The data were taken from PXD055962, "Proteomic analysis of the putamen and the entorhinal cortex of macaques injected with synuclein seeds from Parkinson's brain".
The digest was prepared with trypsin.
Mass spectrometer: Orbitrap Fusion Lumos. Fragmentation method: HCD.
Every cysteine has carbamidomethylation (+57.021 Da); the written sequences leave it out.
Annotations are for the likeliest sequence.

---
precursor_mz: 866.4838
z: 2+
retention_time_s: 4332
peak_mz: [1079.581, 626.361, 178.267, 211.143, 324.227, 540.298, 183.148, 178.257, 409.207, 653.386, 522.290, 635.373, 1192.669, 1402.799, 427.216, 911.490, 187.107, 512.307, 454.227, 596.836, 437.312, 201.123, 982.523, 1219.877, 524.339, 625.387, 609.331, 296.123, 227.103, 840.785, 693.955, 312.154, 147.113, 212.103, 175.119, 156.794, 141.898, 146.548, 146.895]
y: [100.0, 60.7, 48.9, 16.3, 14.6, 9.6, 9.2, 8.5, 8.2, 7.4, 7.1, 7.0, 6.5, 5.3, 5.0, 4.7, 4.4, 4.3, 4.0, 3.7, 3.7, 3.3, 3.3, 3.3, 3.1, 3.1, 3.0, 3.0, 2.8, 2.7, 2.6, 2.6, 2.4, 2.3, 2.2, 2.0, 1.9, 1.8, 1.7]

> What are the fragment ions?
175.12: y1 | 183.15: PL-CO internal | 201.12: b2 | 211.14: PL internal | 227.10: EP internal | 312.15: b3-H2O | 324.23: PLL internal | 409.21: b4-H2O | 427.22: b4 | 454.23: PAGLD internal | 512.31: a5 | 522.29: b5-H2O | 540.30: b5 | 596.84: y12(2+) | 609.33: y6-NH3 | 625.39: a6 | 626.36: y6 | 635.37: b6-H2O | 653.39: b6 | 911.49: y9 | 982.52: y10 | 1079.58: y11 | 1192.67: y12 | 1402.80: y14

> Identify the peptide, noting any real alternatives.
LSEPLLPAGLDPGSPLR [firm]

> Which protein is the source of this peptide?
Protein tweety homolog (TTYH1, A0A0A0MUZ9, Papio anubis), residues 434 to 450.

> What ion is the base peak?
m/z 1079.581 is y11: the last 11 residues (PAGLDPGSPLR), charge 1+.